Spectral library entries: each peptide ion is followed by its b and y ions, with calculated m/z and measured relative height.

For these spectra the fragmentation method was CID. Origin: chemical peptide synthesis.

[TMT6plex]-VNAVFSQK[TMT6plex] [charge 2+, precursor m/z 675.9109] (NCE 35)
329.239 = 36 = b1
376.276 = 46 = y1
443.282 = 37 = b2
504.334 = 25 = y2
514.319 = 62 = b3
591.366 = 57 = y3
613.387 = 85 = b4
738.435 = 100 = y4
760.456 = 37 = b5
837.503 = 39 = y5
847.488 = 19 = b6
908.540 = 28 = y6
975.546 = 23 = b7
1022.583 = 96 = y7

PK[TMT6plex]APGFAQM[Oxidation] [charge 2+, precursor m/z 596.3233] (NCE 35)
294.112 = 2 = y2
365.149 = 6 = y3
414.252 = 6 = b6++
449.771 = 12 = b7++
455.318 = 17 = b2
512.217 = 4 = y4
513.800 = 100 = b8++
526.355 = 57 = b3
547.797 = 11 = y8++
569.239 = 26 = y5
666.292 = 40 = y6
680.429 = 5 = b5
737.329 = 20 = y7
827.498 = 19 = b6
898.535 = 26 = b7
1026.593 = 14 = b8

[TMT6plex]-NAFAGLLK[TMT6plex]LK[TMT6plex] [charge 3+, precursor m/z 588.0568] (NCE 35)
344.213 = 5 = b1
376.276 = 10 = y1
415.250 = 6 = b2
423.812 = 6 = y3++
480.355 = 8 = y4++
489.360 = 10 = y2
536.897 = 4 = y5++
562.319 = 5 = b3
565.407 = 12 = y6++
600.926 = 7 = y7++
633.356 = 3 = b4
637.405 = 18 = b8++
674.460 = 12 = y8++
690.377 = 4 = b5
693.947 = 12 = b9++
709.979 = 14 = y9++
803.461 = 100 = b6
846.618 = 2 = y3
916.545 = 2 = b7
959.702 = 1 = y4
1129.807 = 1 = y6

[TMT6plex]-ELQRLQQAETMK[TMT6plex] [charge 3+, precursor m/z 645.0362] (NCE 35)
188.642 = 1 = y1++
359.213 = 30 = b1
369.207 = 1 = y4++
376.276 = 38 = y1
378.732 = 27 = b4++
404.725 = 3 = y5++
435.274 = 4 = b5++
472.297 = 23 = b2
499.303 = 14 = b6++
507.316 = 44 = y2
532.784 = 2 = y7++
563.333 = 40 = b7++
589.326 = 6 = y8++
598.851 = 23 = b8++
600.355 = 22 = b3
608.364 = 79 = y3
663.372 = 73 = b9++
667.377 = 6 = y9++
713.896 = 36 = b10++
731.406 = 21 = y10++
737.406 = 48 = y4
756.457 = 7 = b4
779.416 = 22 = b11++
787.948 = 100 = y11++
808.444 = 40 = y5
869.541 = 4 = b5
936.502 = 16 = y6
997.599 = 6 = b6
1064.561 = 7 = y7
1125.658 = 2 = b7
1177.645 = 7 = y8
1196.695 = 3 = b8
1325.737 = 6 = b9
1426.785 = 2 = b10
1557.826 = 2 = b11

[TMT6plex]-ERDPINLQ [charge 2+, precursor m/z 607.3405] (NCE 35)
260.160 = 5 = y2
359.213 = 8 = b1
374.203 = 8 = y3
420.742 = 10 = b5++
428.238 = 2 = y7++
477.764 = 81 = b6++
487.287 = 4 = y4
515.314 = 7 = b2
534.306 = 89 = b7++
584.340 = 98 = y5
630.341 = 100 = b3
699.367 = 3 = y6
840.478 = 16 = b5
855.468 = 8 = y7
954.521 = 15 = b6
1067.605 = 12 = b7